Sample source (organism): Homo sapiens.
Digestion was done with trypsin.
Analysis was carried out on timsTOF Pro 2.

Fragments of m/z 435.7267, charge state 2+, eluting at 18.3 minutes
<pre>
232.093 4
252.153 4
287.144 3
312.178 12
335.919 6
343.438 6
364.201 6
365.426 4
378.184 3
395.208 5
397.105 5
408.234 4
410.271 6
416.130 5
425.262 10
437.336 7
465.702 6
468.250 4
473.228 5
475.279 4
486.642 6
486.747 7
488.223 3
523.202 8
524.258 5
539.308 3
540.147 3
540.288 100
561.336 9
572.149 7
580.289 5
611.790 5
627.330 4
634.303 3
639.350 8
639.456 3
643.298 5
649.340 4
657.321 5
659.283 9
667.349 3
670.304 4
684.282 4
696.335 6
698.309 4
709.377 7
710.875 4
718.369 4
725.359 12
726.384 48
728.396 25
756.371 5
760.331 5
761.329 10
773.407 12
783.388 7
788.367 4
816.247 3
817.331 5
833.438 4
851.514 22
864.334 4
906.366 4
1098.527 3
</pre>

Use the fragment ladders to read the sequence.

The precursor m/z of 435.7267 at charge 2+ translates to a neutral mass of 869.439 Da.

y series | from C-terminus | start H2O + H+ (19.018):
y2 312.178: +293.160 = perhaps H + R (order unknown)
y3 425.262: +113.084 = L/I
y4 540.288: +115.026 = D
y5 639.350: +99.062 = V
y6 726.384: +87.034 = S
What remains between the final y ion and the whole peptide (MH+)? 144.06 = perhaps G + S (order unknown)

b ions, from the N-terminus, starting at a proton (1.007):
b ion 232.093: +231.086 = perhaps C + K, or C + Q (order unknown)
b ion 696.335: +464.242 = a stretch of undetermined residues
Going from the last b ion to the whole peptide (MH+ minus water): 156.10 = R

Joining the ladders at b 696.335 and y 312.178: 137.06 = H

What the steps support is [144.06]SVDLHR; they leave the rest open. I and L are not distinguished.

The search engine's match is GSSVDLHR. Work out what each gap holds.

GS weighs 144.053, for the gap of 144.06.
The peptide's calculated mass is 869.436 Da.

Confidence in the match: confident
Marked peaks: b3 at 232.093, y2 at 312.178, y3-NH3 at 408.234, y3 at 425.262, y4 at 540.288, y5 at 639.350, b7 at 696.335, y6 at 726.384